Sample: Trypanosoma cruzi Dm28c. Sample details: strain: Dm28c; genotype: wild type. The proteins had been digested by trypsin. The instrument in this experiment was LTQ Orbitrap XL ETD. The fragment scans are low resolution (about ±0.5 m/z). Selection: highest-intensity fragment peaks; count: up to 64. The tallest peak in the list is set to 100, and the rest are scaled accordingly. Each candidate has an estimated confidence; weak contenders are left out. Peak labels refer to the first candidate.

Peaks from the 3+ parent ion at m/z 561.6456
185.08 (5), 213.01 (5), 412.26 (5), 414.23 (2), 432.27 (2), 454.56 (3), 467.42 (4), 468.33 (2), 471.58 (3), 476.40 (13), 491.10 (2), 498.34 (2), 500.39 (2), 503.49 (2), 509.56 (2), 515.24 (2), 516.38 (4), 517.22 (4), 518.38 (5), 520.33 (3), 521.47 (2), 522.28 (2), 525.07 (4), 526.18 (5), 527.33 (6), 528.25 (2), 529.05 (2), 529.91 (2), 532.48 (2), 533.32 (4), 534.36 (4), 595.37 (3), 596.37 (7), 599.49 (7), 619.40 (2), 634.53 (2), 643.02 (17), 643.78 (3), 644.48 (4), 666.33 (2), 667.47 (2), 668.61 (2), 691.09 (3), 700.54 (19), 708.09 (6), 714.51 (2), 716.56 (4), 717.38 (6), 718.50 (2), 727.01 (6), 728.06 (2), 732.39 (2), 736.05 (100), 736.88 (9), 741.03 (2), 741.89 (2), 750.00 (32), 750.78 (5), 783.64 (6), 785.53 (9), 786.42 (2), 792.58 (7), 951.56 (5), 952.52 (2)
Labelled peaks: 517.22 y4 | 717.38 y6 | 951.56 y8 | 476.40 y8 2+ | 643.02 y11 2+ | 700.54 y12 2+ | 736.05 y13 2+ | 792.58 y14 2+ | 213.01 b2 | 732.39 b7 | 185.08 a2 | 718.50 y6 iso1 | 952.52 y8 iso1
Ranked matches:
  VLADYGIPHTVLTQR [99%]
Precursor error: -0.1 ppm | Matched intensity: 48% | Cleavages seen: 7 of 14 | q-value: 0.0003 | Source protein: Putative glutamine hydrolysing (Not ammonia-dependent) carbomoyl phosphate synthase,putative (TCDM_06188, V5BH92) | Protein positions: 420-434 | Species: Trypanosoma cruzi | Measured neutral mass: 1681.915 Da | Residues whose order the peaks leave open: Y5-I7, P8-H9, T10-V11, L12-R15